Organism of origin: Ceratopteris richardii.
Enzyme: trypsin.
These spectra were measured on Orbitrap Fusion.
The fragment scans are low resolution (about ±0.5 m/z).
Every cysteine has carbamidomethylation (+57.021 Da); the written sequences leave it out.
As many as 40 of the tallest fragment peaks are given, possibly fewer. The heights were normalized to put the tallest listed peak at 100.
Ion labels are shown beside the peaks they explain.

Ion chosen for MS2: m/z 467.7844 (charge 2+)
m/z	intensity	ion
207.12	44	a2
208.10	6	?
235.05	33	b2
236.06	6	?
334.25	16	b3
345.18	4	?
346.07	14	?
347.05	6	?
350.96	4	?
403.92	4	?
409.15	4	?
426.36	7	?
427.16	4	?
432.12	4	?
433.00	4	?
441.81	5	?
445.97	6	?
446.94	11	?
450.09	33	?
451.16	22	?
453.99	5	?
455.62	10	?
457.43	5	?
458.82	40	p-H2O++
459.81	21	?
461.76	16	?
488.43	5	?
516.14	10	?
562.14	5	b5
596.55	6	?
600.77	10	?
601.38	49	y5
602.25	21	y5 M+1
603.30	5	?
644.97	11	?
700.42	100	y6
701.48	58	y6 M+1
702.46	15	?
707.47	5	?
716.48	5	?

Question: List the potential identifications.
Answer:
  SFVIDLIK [95%]

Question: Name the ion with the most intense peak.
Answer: m/z 700.42 is assigned as y6, that is, the last 6 residues (VIDLIK), charge 1+.

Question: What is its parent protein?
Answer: Uncharacterized protein (KP509_30G042600, A0A8T2R3F9), residues 130 to 137.

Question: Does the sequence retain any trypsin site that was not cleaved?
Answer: None.